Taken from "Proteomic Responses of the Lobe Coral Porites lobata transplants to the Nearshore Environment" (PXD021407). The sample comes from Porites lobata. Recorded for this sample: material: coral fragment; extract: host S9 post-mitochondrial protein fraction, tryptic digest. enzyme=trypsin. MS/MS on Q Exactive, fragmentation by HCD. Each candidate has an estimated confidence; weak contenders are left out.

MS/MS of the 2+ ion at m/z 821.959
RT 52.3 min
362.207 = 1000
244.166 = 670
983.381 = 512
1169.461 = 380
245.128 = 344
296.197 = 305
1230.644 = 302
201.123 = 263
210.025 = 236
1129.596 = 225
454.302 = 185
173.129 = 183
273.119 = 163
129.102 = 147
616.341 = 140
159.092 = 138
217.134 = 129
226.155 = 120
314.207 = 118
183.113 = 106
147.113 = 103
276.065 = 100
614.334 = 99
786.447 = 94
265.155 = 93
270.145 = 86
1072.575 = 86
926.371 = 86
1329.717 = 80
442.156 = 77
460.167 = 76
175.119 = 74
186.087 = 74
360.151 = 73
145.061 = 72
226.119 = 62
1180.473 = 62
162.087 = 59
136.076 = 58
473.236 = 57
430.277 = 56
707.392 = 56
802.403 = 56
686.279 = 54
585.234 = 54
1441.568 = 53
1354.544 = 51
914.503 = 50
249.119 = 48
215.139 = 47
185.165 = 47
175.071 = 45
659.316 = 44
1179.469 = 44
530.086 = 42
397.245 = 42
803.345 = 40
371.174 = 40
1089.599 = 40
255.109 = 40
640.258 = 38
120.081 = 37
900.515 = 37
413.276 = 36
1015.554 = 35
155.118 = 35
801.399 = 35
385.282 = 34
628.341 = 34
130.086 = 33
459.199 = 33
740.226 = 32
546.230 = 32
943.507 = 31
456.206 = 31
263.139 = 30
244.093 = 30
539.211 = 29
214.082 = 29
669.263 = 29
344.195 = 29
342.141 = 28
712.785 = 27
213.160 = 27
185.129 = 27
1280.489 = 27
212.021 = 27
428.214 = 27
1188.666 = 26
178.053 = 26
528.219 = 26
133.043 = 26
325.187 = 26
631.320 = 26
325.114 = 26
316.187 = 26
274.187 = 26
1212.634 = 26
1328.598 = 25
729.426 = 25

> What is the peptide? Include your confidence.
VTIVTGGTQGIGEGVVR
Probability: 99%

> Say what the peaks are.
a2 at 173.129 | y1 at 175.119 | b2-H2O at 183.113 | b2 at 201.123 | int(GEG) at 244.093 | y2 at 274.187 | b3-H2O at 296.197 | b3 at 314.207 | a4 at 385.282 | b4 at 413.276 | y4 at 430.277 | y6 at 616.341 | y8 at 786.447 | b10 at 914.503 | y10 at 1015.554 | y11 at 1072.575 | y12 at 1129.596 | y13-H2O at 1212.634 | y13 at 1230.644 | y14 at 1329.717